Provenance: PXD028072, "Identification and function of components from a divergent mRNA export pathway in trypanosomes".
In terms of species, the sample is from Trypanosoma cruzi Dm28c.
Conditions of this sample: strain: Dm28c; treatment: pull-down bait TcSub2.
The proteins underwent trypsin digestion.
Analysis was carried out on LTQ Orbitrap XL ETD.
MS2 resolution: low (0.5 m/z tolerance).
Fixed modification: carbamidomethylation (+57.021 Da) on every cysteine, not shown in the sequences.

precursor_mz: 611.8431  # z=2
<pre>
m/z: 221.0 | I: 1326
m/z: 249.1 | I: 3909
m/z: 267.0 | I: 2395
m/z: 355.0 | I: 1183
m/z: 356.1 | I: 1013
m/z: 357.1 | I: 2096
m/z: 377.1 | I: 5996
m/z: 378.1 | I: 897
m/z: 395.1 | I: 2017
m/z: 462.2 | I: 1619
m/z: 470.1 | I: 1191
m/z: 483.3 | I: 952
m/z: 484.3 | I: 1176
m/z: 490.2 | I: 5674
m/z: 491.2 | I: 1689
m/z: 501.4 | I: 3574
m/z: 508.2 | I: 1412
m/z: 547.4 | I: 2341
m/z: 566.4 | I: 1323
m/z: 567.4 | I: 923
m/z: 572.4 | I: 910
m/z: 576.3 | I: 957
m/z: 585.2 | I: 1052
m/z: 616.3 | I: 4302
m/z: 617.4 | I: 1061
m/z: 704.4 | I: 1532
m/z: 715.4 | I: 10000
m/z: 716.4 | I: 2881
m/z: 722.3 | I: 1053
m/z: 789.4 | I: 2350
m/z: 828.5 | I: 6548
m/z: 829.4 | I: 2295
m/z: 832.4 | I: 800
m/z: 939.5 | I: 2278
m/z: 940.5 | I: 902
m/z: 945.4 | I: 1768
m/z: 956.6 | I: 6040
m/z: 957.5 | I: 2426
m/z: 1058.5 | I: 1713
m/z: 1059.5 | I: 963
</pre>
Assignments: 249.1 -> b2-H2O; 267.0 -> b2; 377.1 -> b3-H2O; 395.1 -> b3; 483.3 -> y4-H2O; 484.3 -> y4-NH3; 490.2 -> b4-H2O; 501.4 -> y4; 508.2 -> b4; 547.4 -> y9^2+; 616.3 -> y5; 617.4 -> y5 isotope; 704.4 -> b6-H2O; 715.4 -> y6; 716.4 -> y6 isotope; 722.3 -> b6; 828.5 -> y7; 829.4 -> y7 isotope; 832.4 -> b7-H2O; 939.5 -> y8-NH3; 940.5 -> y8-NH3 isotope; 945.4 -> b8-H2O; 956.6 -> y8; 957.5 -> y8 isotope; 1058.5 -> b9-H2O
Leading candidate: EHQIVDQLIK
Estimated confidence: very high
Elemental formula: C54H91N15O17 | Calculated monoisotopic mass: 1221.6717 Da | Bond coverage: 6 of 9